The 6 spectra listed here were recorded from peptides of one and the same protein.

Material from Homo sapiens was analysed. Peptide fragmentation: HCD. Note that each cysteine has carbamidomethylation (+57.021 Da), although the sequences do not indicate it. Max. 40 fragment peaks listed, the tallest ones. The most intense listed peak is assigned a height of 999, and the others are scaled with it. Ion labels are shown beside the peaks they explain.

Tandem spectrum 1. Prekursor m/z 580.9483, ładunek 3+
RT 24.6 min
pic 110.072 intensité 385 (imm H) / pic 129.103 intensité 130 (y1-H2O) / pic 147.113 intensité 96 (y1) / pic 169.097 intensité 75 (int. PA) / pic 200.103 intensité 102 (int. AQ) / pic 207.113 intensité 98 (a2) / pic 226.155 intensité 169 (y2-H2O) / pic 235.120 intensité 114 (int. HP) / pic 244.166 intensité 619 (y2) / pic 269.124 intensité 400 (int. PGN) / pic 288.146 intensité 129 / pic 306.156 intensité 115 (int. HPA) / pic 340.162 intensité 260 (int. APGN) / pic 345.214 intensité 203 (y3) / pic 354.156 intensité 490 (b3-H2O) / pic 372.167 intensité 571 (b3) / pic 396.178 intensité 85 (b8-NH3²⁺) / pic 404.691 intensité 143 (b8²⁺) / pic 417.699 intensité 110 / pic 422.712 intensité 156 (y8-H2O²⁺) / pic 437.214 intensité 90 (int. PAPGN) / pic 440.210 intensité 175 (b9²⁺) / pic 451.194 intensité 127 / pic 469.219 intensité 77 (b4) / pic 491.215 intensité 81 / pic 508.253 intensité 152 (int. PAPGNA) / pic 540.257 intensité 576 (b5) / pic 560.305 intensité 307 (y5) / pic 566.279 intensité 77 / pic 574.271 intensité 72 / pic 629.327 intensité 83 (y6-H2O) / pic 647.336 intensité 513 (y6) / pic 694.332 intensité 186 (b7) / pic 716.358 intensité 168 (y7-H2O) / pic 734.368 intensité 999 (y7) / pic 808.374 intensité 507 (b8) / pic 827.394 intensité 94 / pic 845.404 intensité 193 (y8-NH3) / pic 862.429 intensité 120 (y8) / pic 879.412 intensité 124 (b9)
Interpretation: SFHPAPGNAQSSSQTPK
Certainty: near certain, 99%

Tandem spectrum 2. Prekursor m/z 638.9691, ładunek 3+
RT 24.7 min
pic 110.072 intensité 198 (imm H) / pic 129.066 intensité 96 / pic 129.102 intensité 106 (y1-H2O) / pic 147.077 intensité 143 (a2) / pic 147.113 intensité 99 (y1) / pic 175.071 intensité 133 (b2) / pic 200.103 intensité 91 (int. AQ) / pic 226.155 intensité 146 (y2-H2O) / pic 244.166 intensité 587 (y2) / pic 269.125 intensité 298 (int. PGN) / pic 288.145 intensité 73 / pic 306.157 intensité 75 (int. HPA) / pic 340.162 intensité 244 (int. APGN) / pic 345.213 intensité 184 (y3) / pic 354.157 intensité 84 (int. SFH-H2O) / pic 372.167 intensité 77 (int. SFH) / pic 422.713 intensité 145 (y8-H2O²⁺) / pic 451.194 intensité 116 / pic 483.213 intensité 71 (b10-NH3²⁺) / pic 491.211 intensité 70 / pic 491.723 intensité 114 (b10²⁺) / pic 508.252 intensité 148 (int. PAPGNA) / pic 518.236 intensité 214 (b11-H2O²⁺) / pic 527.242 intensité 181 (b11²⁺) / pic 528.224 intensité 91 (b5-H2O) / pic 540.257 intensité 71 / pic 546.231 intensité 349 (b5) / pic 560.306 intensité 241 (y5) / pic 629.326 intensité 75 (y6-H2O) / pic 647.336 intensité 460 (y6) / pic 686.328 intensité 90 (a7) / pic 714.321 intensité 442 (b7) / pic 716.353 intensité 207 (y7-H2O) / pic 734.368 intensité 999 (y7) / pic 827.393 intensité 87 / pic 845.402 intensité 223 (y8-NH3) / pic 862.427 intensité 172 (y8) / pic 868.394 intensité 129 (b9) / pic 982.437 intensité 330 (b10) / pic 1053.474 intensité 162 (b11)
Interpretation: SSSFHPAPGNAQSSSQTPK
Certainty: near certain, 99%

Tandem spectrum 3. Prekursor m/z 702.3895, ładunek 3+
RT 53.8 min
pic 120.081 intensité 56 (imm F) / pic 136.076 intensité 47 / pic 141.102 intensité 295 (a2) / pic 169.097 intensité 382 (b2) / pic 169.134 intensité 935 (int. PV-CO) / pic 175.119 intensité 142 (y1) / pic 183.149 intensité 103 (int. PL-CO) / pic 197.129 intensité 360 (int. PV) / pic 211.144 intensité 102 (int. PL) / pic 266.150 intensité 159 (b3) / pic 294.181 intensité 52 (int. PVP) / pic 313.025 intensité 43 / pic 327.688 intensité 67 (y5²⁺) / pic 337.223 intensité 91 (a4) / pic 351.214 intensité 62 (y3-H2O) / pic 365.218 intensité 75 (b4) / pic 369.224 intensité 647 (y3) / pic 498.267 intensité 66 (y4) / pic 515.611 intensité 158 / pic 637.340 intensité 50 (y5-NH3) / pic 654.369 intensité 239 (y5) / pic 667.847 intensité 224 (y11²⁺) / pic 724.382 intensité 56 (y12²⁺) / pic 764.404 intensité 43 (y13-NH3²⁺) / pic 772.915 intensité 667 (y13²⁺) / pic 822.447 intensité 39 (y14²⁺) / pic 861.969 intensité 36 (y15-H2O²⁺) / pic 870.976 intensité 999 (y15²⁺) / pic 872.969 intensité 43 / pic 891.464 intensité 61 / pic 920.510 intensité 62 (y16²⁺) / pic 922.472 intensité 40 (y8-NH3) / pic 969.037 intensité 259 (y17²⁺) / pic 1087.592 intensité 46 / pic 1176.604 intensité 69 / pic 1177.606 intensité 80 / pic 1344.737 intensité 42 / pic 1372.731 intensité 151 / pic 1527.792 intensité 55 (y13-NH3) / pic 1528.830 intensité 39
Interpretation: PAPVPVPLFTFGLDREPPR
Certainty: near certain, 99%

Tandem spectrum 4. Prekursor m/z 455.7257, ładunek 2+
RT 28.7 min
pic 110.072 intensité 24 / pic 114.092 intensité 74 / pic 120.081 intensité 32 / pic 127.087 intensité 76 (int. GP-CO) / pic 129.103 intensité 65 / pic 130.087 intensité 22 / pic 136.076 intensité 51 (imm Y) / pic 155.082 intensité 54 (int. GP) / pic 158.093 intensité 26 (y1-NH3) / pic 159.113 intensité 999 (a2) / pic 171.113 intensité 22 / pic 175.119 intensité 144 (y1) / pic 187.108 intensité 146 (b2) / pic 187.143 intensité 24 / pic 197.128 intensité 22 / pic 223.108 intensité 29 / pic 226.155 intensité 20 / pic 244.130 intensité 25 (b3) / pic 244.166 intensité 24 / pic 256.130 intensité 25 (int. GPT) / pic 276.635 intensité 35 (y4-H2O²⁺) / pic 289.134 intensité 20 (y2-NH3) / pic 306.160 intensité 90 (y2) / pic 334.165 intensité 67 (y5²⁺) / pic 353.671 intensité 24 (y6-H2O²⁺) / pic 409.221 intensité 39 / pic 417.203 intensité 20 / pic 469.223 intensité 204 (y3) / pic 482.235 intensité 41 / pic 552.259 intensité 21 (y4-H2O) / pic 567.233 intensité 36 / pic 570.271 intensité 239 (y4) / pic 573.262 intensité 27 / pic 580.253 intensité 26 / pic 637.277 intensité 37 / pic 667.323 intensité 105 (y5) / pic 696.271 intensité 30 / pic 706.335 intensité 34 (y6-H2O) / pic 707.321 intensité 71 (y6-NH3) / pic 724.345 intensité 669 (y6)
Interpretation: SVGPTYMR
Certainty: near certain, 99%

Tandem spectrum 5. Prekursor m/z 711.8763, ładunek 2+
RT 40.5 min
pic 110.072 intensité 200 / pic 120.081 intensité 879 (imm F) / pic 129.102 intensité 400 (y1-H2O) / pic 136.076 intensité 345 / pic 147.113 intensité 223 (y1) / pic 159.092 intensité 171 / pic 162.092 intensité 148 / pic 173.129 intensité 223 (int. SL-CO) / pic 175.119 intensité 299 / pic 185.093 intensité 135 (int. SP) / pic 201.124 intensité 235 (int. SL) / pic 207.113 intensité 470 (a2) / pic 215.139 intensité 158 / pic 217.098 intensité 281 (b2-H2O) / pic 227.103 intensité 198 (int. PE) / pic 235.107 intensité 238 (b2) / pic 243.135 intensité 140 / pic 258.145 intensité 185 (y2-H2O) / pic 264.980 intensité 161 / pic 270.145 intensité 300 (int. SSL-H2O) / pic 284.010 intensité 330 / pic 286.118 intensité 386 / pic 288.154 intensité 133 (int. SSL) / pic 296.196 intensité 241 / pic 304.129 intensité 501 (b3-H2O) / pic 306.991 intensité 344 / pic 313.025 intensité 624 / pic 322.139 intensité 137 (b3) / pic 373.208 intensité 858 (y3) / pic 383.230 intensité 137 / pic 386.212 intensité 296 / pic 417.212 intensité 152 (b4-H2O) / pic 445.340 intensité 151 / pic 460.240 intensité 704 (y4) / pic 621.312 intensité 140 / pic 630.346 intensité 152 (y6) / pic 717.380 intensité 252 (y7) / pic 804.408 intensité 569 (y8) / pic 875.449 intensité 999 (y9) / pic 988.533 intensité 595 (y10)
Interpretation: FSSLLASSAVSPEK
Certainty: near certain, 99%

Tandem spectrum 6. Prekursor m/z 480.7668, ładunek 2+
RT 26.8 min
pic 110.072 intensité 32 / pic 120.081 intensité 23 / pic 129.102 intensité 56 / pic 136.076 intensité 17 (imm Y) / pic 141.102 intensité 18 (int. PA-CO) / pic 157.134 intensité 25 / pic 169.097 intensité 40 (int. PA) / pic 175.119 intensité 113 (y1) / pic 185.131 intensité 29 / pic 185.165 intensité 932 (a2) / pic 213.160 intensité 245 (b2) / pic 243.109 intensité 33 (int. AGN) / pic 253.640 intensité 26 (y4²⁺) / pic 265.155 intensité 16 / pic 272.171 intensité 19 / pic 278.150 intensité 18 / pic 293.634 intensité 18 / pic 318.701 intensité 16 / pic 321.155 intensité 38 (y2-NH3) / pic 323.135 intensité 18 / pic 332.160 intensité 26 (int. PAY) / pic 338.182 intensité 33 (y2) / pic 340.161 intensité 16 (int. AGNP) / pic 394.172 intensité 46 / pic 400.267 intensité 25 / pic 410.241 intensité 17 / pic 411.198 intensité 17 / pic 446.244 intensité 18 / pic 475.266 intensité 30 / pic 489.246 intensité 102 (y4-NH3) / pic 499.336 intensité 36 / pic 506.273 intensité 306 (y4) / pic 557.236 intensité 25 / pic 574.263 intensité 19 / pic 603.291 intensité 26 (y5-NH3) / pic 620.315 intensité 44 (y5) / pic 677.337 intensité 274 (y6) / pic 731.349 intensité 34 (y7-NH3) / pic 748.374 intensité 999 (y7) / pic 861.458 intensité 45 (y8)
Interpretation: VIAGNPAYR
Certainty: near certain, 99%

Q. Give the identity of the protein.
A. Interleukin-4 receptor subunit alpha (IL4R, P24394).

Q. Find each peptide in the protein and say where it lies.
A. VIAGNPAYR (490-498), FSSLLASSAVSPEK (606-619), PAPVPVPLFTFGLDREPPR (645-663), SSSFHPAPGNAQSSSQTPK (792-810), SFHPAPGNAQSSSQTPK (794-810), SVGPTYMR (816-823).

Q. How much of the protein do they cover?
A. 8% (69 of 825 residues).